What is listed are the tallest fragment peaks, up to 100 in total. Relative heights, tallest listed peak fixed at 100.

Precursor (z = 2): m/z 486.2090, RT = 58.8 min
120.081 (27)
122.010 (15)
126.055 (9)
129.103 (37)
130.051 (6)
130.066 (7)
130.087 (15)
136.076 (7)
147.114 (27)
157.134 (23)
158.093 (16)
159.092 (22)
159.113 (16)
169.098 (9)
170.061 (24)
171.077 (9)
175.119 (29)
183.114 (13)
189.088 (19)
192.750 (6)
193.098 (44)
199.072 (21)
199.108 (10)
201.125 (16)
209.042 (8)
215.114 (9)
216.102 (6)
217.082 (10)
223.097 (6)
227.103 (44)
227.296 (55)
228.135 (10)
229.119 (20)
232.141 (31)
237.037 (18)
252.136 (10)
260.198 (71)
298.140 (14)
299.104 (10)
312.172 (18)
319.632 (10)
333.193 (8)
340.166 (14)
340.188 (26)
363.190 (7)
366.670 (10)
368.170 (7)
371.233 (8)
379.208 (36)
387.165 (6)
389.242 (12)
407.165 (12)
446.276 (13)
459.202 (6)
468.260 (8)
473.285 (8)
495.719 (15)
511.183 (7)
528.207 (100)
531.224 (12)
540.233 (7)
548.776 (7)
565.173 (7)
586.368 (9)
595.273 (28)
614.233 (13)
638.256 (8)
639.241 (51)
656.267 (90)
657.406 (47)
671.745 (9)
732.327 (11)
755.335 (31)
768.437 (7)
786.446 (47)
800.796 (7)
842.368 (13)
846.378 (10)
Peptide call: ESVQC[+45.9877]FGR
Probability: 99%
PTMs: methylthio (MMTS) blocking on C5
Formula: C39H62N12O13S2
Neutral mass: 970.403 Da
Order not shown by the fragments: none
Ion assignments:
120.081,F immonium
158.093,y1-NH3
175.119,y1
189.088,a2
199.072,b2-H2O
215.114,y2-NH3
217.082,b2
232.141,y2
298.140,b3-H2O
379.208,y3
511.183,y4-NH3
528.207,y4
639.241,y5-NH3
656.267,y5
755.335,y6
842.368,y7

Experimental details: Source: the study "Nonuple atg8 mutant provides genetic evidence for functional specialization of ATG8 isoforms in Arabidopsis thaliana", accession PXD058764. The biological material was derived from Arabidopsis thaliana. The digest was prepared with trypsin. The measurements used Orbitrap Exploris 480 as the mass spectrometer and HCD for fragmentation.